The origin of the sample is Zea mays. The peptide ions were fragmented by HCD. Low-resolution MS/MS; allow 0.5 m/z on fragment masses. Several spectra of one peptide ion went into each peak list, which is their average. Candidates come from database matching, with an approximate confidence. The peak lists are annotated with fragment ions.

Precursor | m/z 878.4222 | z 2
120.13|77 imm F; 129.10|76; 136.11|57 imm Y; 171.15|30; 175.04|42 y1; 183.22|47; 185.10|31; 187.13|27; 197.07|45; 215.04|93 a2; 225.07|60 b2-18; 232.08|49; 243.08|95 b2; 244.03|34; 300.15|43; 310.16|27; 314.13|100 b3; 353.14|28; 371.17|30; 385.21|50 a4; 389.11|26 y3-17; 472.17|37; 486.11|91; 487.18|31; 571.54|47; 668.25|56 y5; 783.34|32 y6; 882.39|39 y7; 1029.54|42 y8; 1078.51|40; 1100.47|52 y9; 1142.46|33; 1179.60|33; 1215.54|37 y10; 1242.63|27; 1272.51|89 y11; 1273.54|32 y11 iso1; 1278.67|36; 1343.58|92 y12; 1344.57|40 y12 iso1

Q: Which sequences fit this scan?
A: IEAVAGDAFVDYVC[+57.0215]AR 99%